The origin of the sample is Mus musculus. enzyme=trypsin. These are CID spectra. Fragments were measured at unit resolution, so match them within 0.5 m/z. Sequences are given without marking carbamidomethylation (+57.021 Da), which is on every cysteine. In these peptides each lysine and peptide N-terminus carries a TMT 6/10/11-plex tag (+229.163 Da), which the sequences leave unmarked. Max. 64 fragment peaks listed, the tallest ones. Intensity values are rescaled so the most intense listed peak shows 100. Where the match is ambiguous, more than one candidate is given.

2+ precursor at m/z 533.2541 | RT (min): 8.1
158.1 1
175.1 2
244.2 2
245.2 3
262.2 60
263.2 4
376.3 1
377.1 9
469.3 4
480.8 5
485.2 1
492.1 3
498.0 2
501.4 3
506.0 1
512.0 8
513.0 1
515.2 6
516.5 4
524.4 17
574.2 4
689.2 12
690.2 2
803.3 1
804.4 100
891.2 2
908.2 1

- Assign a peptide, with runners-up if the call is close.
  GASEDDSR (prob. 0.99)

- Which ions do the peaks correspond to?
  b6+ = 804.4 | y2+ = 262.2 | prec-H2O++ = 524.4 | b5+ = 689.2 | y3+ = 377.1 | b4+ = 574.2 | y4+ = 492.1 | y2-NH3+ = 245.2 | y1+ = 175.1